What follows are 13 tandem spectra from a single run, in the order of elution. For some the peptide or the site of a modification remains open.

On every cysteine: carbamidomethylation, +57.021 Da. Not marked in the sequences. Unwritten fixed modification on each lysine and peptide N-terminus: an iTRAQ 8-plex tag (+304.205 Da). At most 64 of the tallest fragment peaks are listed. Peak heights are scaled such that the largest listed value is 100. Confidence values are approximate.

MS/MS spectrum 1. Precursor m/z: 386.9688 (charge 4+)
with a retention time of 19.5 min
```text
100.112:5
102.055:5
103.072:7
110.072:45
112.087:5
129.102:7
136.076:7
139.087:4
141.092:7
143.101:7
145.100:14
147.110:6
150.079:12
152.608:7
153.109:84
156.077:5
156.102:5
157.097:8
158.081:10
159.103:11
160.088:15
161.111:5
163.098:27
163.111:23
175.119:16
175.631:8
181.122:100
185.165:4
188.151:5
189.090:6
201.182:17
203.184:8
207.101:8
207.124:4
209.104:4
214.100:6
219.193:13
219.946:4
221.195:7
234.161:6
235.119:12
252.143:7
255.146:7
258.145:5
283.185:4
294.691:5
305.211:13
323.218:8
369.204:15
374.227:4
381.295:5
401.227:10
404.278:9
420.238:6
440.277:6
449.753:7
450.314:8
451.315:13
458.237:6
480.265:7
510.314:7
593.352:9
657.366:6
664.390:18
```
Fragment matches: immonium E (102.055), immonium H (110.072), immonium R-NH3 (112.087), y1 (156.077), y2-H2O (235.119), whole tag (305.211), y7++ (401.227), b1 (404.278), y8++ (449.753), y4 (480.265), y5 (593.352), y6 (664.390)
Proposed peptide: VENPHAIARPH
Probability: 90%
Modified residues: only the fixed ones
Calculated mass: 1543.8526 Da
Share of listed intensity explained: 19%
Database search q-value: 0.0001
Species: Penaeus vannamei

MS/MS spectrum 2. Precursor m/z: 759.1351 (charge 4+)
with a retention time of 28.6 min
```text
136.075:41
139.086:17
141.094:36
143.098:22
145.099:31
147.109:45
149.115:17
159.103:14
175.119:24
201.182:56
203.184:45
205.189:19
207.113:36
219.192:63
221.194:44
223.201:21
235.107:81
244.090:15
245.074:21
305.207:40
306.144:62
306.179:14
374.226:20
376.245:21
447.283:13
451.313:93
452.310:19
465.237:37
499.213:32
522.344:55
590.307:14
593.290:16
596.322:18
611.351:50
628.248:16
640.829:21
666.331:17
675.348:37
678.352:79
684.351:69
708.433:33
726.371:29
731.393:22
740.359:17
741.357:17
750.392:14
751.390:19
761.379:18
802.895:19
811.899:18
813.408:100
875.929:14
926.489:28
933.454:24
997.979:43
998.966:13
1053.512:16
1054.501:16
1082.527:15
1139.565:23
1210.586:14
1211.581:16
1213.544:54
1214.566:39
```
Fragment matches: y2++ (306.179), b1 (376.245), b2 (447.283), y1 (451.313), int PGTQD (499.213), b10++ (590.307), y2 (611.351), int PGTQDE (628.248), b11++ (640.829), b12-H2O++ (675.348), b12++ (684.351), y3 (726.371), b14++ (761.379), b15-H2O++ (802.895), b15++ (811.899), y4 (813.408), b16++ (875.929), y5 (926.489), b17++ (933.454), b18++ (997.979), y16++ (1053.512), b19++ (1054.501)
Proposed peptide: AAAQGAGPHNTSPGTQDELISDCK
Probability: 99%
Modified residues: only the fixed ones
Calculated mass: 3032.5083 Da
Share of listed intensity explained: 35%
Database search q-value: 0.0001
Species: Penaeus vannamei

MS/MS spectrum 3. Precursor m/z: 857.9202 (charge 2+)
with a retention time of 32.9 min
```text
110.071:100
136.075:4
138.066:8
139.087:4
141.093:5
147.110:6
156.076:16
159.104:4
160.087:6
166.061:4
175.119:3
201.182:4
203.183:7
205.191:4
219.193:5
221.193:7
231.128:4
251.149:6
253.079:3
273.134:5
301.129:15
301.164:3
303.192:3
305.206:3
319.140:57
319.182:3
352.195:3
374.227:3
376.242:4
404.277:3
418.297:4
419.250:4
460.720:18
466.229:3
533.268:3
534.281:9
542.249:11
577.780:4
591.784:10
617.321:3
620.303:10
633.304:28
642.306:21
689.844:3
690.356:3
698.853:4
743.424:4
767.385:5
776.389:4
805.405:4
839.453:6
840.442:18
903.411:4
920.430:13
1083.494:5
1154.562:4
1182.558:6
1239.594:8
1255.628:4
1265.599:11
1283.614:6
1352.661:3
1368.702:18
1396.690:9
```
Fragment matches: immonium H (110.071), immonium Y (136.075), int IH (251.149), y2-H2O (301.129), y2 (319.140), int TIH (352.195), b1 (419.250), b5++ (460.720), y4 (533.268), b2 (534.281), b6++ (542.249), b7++ (591.784), b8-H2O++ (633.304), b8++ (642.306), b9-H2O++ (689.844), b9++ (698.853), b10++ (767.385), b4 (805.405), b5-NH3 (903.411), b5 (920.430), b6 (1083.494), a7 (1154.562), b7 (1182.558), b8-H2O (1265.599), b8 (1283.614), a9 (1368.702), b9 (1396.690)
Proposed peptide: NDRDDYVTIHY
Probability: 99%
Modified residues: only the fixed ones
Calculated mass: 1713.8265 Da
Share of listed intensity explained: 66%
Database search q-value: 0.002
Species: Penaeus vannamei

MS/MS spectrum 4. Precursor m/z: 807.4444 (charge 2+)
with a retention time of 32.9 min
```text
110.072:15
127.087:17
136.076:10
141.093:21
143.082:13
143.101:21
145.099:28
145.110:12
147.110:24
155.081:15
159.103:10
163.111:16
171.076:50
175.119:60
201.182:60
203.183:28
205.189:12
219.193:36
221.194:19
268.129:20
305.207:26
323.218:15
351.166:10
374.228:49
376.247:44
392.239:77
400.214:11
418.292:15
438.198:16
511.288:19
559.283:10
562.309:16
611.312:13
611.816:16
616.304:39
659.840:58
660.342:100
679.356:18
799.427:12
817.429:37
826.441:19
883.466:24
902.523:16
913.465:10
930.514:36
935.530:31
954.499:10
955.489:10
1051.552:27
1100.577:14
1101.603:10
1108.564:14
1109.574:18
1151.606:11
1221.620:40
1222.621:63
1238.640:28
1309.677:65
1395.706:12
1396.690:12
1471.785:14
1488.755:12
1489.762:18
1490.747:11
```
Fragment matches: immonium Y (136.076), y1 (175.119), b1 (376.247), y12-NH3++ (611.312), y12-NH3++ M+1 (611.816), b4 (679.356), b6 (913.465), y9 (935.530), y11 (1151.606), y12-NH3 (1221.620), y12 (1238.640)
Proposed peptide: ASTDAYVGTVVAR
Probability: 70%

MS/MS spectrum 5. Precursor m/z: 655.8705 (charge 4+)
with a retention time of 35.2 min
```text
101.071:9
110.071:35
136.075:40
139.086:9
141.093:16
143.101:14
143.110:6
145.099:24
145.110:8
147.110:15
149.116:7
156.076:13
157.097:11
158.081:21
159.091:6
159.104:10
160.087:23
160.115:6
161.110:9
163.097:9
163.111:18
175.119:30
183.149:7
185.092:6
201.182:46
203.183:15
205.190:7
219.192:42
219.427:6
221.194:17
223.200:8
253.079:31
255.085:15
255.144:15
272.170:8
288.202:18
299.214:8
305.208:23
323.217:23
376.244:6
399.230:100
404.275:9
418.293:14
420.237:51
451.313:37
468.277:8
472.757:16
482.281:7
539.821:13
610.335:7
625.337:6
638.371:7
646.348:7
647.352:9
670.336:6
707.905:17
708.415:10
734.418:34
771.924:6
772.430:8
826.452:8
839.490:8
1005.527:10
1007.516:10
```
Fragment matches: none
Proposed peptide: unidentified

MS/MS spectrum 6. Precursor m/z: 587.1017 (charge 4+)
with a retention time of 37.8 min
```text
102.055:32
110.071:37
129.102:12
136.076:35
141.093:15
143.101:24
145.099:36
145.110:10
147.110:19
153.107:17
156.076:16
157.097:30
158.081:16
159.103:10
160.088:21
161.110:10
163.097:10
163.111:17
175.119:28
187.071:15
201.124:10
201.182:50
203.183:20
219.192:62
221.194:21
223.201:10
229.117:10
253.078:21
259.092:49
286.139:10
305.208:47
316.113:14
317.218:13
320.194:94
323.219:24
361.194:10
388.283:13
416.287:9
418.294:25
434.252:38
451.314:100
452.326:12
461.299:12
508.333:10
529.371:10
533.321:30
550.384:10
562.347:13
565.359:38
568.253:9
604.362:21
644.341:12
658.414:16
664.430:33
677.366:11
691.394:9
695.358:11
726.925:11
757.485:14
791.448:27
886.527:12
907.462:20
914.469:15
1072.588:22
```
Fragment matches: immonium E (102.055), b1 (434.252), y1 (451.314), b2 (533.321), y2 (565.359), b3 (604.362), y3 (664.430), b4 (691.394), b8++ (726.925), b9++ (791.448), b6 (907.462)
Proposed peptide: EVASSELKEVVNK isolated at M+1
Probability: 99%
Modified residues: only the fixed ones
Calculated mass: 2343.3778 Da
Share of listed intensity explained: 25%
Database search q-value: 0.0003
Species: Penaeus vannamei

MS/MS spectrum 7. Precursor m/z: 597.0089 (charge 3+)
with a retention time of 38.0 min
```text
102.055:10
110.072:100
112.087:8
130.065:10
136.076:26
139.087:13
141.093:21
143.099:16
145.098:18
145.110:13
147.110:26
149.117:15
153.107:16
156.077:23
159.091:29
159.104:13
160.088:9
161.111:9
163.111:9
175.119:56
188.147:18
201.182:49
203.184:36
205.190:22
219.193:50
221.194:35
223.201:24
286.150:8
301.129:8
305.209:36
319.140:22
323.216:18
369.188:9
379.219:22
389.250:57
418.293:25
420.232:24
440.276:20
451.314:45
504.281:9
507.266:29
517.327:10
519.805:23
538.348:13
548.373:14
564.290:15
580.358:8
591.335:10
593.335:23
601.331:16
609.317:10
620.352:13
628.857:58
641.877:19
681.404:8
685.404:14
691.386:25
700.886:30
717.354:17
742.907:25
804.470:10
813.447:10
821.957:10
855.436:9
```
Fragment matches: immonium R-NH3 (112.087), y1 (175.119), int DRP (369.188), y6++ (379.219), y3 (389.250), y4 (504.281), b2 (507.266), precursor-NH3+++ (591.335), y5 (601.331), b3 (620.352), y11++ (641.877), b4 (691.386), b10++ (700.886), b11-NH3++ (742.907), b5 (804.470), y7-NH3 (855.436)
Proposed peptide: SDLAIIDRPN(deam)TLR
Probability: 99%
Modified residues: deamidation on N10
Calculated mass: 1788.0048 Da
Share of listed intensity explained: 25%
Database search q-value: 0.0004
Species: Penaeus vannamei

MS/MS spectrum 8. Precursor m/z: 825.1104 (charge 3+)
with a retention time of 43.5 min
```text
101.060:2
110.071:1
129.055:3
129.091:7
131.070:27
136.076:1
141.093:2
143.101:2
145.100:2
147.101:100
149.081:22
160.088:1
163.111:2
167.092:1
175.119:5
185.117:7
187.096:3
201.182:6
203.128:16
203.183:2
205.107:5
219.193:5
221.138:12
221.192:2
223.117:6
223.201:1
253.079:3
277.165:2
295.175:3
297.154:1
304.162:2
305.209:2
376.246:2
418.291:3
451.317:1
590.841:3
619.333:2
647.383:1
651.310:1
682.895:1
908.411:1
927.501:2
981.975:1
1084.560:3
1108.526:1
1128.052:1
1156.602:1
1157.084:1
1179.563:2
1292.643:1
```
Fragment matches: y1 (175.119), y2 (304.162), b1 (376.246), b5++ (590.841), b3 (619.333), b6++ (647.383), y5 (651.310), b7++ (682.895), y7 (908.411), y13++ (927.501), y9 (1108.526), y10 (1179.563), y11 (1292.643)
Proposed peptide: AQDKEIASLQEFAEER isolated at M+1
Probability: 90%
Modified residues: only the fixed ones
Calculated mass: 2471.3117 Da
Share of listed intensity explained: 9%
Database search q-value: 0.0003

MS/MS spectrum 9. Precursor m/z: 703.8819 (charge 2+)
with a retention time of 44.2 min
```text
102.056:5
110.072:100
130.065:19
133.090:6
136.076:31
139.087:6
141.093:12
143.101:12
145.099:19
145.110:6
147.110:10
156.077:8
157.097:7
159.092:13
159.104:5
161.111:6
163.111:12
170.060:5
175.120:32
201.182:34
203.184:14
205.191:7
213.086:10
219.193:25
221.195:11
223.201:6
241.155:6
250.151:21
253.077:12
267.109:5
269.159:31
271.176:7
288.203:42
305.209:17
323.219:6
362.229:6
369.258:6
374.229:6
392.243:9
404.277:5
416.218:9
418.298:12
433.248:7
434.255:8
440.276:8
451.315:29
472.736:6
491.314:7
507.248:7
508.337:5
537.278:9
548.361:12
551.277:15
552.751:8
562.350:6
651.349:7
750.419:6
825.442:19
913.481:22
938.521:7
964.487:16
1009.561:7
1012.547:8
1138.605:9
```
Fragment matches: immonium E (102.056), immonium H (110.072), immonium Y (136.076), y2 (269.159), b1 (392.243), b2 (491.314), b5 (825.442), b6 (938.521), b7 (1009.561), b8 (1138.605)
Proposed peptide: SVYGNIAEHL
Probability: 75%

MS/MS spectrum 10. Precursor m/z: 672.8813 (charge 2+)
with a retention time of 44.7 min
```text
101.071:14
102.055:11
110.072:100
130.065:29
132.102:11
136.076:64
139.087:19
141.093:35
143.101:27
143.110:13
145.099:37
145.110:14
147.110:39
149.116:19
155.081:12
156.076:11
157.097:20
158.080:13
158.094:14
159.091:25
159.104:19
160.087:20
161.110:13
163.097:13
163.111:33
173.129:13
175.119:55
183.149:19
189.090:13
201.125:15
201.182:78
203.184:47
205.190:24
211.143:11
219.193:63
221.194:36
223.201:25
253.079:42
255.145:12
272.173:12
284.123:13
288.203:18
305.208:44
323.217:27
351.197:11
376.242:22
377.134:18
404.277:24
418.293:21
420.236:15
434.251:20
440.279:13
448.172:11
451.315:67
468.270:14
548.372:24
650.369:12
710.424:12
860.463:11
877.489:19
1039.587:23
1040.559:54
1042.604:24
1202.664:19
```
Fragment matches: immonium Y (136.076), y1-NH3 (158.094), y1 (175.119), a1 (440.279), b1 (468.270), y6 (650.369), y8-NH3 (860.463), y8 (877.489)
Proposed peptide: YNLGFALSR
Probability: 40%

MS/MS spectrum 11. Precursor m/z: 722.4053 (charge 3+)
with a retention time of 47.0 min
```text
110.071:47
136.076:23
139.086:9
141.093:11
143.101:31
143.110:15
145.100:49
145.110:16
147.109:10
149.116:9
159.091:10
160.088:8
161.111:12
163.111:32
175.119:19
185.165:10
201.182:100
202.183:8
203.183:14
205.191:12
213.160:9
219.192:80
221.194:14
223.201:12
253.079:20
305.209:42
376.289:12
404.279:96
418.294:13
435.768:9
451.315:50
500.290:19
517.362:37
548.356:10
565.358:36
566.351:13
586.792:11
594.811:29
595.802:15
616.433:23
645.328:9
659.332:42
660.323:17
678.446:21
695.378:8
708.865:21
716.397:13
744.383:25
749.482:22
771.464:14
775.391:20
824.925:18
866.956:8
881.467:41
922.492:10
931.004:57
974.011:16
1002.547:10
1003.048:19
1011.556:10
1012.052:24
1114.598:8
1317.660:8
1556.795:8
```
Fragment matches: whole tag (305.209), a1 (376.289), b1 (404.279), y1 (451.315), y6++ (500.290), b2 (517.362), y2 (565.358), b3 (616.433), y3 (678.446), precursor-H2O+++ (716.397), y4 (749.482), y11++ (775.391), y12++ (824.925), y13++ (881.467), y7 (1114.598), b9 (1317.660)
Proposed peptide: VLVSSNFDEVALNK and a sodium ion in place of a proton (+21.982 Da), position not fixed by the fragments
Probability: 90%

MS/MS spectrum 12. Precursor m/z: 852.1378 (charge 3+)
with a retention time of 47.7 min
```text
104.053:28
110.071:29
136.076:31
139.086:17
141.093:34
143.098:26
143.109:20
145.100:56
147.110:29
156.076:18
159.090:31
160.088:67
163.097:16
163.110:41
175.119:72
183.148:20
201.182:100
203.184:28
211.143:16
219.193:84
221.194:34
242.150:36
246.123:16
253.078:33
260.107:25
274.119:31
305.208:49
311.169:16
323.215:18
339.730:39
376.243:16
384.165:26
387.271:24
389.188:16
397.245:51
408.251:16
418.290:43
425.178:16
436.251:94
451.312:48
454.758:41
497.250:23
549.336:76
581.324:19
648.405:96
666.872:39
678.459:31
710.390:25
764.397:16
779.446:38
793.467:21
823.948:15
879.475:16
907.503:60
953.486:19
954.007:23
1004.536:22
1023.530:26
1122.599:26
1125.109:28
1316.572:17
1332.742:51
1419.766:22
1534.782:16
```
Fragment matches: immonium M (104.053), y1 (175.119), int PI-CO (183.148), int PI (211.143), int QL (242.150), int MQ (260.107), y3++ (339.730), y4++ (397.245), a1 (408.251), b1 (436.251), y5++ (454.758), b2 (549.336), b3 (648.405), y9++ (666.872), y3 (678.459), y10++ (710.390), b4 (779.446), y12++ (823.948), y13-NH3++ (879.475), b5 (907.503), y6 (1023.530), y7 (1122.599), y9 (1332.742), y10 (1419.766)
Proposed peptide: MLVMQLNSPIVDDDAKR isolated at M+1
Probability: 90%
Lower-ranked matches: MLVMQLN(deam)SPIVDDDAKR, 5%
A deamidated peptide is hard to tell from a heavier isotope of the unmodified one.
Modified residues: only the fixed ones
Calculated mass: 2552.3916 Da
Share of listed intensity explained: 44%
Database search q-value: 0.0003
Species: Penaeus vannamei

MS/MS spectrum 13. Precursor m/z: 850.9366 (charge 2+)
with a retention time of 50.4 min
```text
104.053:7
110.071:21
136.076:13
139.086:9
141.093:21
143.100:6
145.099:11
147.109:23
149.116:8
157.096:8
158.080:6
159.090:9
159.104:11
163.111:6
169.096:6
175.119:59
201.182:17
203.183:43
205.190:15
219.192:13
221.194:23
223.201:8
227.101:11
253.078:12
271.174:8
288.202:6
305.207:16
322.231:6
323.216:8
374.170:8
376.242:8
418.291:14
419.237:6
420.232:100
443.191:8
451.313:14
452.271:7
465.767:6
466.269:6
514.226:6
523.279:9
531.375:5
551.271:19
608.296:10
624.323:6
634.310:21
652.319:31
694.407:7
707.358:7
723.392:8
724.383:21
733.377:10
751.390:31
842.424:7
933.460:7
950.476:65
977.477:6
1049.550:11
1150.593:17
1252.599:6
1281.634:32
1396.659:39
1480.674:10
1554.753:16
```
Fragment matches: immonium M (104.053), y1 (175.119), int PE (227.101), y2-NH3 (271.174), y2 (288.202), int PEF (374.170), y3 (419.237), b1 (420.232), a2 (523.279), b2 (551.271), a3 (624.323), b3-H2O (634.310), b3 (652.319), y6-NH3 (707.358), a4 (723.392), y6 (724.383), b4-H2O (733.377), b4 (751.390), precursor-NH3++ (842.424), y8-NH3 (933.460), y8 (950.476), b6 (977.477), y9 (1049.550), y10 (1150.593), y11 (1281.634)
Proposed peptide: DMTVPEFSAMIR
Probability: 99%
Modified residues: only the fixed ones
Calculated mass: 1699.8580 Da
Share of listed intensity explained: 52%
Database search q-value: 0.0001
Species: Penaeus vannamei

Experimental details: The specimen is from Penaeus vannamei. Sample conditions: material: hepatopancreas; treatment: white spot syndrome virus infection; time: 12 h post infection. Peptides were produced with trypsin as the protease. Acquisition instrument: Q Exactive HF.